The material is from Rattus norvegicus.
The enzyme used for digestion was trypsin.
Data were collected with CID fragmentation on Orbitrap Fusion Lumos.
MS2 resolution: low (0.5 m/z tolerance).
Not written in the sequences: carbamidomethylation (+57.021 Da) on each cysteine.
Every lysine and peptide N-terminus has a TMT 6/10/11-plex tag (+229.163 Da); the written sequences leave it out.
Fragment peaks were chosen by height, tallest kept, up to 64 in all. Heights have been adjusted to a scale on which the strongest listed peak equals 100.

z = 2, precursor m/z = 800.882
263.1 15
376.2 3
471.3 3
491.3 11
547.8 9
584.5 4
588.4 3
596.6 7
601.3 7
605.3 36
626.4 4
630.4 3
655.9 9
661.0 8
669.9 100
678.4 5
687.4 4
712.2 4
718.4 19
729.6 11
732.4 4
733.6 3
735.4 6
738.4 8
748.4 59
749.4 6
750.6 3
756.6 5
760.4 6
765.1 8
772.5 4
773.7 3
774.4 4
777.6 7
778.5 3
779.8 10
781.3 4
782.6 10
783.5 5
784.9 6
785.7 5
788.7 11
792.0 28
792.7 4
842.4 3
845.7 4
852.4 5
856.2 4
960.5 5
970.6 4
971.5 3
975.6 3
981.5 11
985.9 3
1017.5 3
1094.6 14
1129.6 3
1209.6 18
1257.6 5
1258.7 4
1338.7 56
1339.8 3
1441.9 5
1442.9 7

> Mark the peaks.
263.1 -> y2 | 601.3 -> b3 | 738.4 -> b4 | 852.4 -> b5 | 981.5 -> b6 | 491.3 -> b6²⁺ | 1094.6 -> b7 | 547.8 -> b7²⁺ | 1209.6 -> b8 | 605.3 -> b8²⁺ | 1338.7 -> b9 | 669.9 -> b9²⁺ | 718.4 -> b10²⁺ | 792.0 -> prec-H2O²⁺ | 1339.8 -> b9 isotope

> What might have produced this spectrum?
QWGHNELDEPF, probability 0.99

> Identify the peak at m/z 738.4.
The peak at m/z 738.4 is b4: the first 4 residues (QWGH), charge 1+.